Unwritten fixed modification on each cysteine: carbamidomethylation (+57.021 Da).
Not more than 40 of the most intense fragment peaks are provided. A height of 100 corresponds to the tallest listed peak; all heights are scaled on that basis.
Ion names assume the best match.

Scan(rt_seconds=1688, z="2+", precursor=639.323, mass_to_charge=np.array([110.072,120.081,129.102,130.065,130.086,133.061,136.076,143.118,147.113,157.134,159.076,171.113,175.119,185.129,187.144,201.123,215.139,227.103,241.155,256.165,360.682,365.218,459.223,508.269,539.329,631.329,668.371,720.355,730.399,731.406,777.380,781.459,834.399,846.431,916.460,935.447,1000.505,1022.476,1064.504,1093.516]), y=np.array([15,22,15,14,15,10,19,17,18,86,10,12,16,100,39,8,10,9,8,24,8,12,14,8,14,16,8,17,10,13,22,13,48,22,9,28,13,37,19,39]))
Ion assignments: 147.113 y(1) +K, 365.218 y(3) +FA, 720.355 y(6) +PEE, 360.682 y(6)^2, 777.380 y(7) +G, 834.399 y(8) +G, 935.447 y(9) +T, 1022.476 y(10) +S, 1093.516 y(11) +A, 185.129 b(2) +AL, 256.165 b(3) +A, 129.102 y(1)-H2O, 130.086 y(1)-NH3, 201.123 y(2)-NH3, 459.223 y(9)-H2O^2, 157.134 a(2), 159.076 internal AS, 227.103 internal PE, 120.081 immonium F
Best hit: ALASTGGPEEFAK
Posterior probability: 0.99
Modifications: none
Formula: C56H88N14O20
Explained intensity: 64%
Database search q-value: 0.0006
Protein: ESX-3 secretion system protein EccA3 (eccA3, P9WPI3)
Protein's organism: Mycobacterium tuberculosis
Observed mass: 1276.631 Da
Termini: one end was not made by the enzyme
Residues whose order the peaks leave open: A1-L2, P8-E10, F11-A12

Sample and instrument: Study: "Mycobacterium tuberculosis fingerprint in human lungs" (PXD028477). The study's record names Homo sapiens and Mycobacterium tuberculosis H37Rv. Sample conditions: material: exhaled breath condensate; extract: total protein, trypsin digest. Proteolysis: trypsin. Spectra were acquired on Q Exactive HF-X.